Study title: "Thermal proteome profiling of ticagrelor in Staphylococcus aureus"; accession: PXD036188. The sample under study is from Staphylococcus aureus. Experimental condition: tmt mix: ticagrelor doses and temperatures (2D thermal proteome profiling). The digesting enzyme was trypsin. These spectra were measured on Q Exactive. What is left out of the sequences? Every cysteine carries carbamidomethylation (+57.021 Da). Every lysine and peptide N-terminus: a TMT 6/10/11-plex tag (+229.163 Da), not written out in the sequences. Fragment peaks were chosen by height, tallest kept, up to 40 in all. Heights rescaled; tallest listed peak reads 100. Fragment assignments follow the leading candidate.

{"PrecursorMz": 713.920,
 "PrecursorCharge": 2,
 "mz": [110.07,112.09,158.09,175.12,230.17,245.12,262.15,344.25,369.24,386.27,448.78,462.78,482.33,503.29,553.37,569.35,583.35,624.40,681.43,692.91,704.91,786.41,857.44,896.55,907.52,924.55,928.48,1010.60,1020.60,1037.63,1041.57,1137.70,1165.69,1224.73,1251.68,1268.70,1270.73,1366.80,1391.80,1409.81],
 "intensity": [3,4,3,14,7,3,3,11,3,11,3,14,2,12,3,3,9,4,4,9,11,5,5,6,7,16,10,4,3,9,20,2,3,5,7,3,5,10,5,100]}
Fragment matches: [(175.12, "y1+"), (262.15, "y2+"), (503.29, "y4+"), (786.41, "y7+"), (857.44, "y8+"), (928.48, "y9+"), (1041.57, "y10+"), (386.27, "b1+"), (924.55, "b7+"), (462.78, "b7++"), (1037.63, "b8+"), (1165.69, "b9+"), (583.35, "b9++"), (158.09, "y1-NH3+"), (245.12, "y2-NH3+"), (482.33, "b2-NH3+"), (553.37, "b3-NH3+"), (624.40, "b4-NH3+"), (681.43, "b5-NH3+"), (907.52, "b7-NH3+"), (1020.60, "b8-NH3+"), (896.55, "a7+"), (1137.70, "a9+"), (704.91, "prec-H2O++"), (112.09, "imm R-NH3"), (230.17, "cleaved tag")]
Interpretation: RIAAGPEIQSR
Probability correct: 99%
Explained intensity: 52%
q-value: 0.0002
Protein match: Ribonuclease J 2 (rnj2, Q99UJ7)
Position in protein: 481-491
Observed mass: 1425.825 Da
Residues whose order the peaks leave open: G5-E7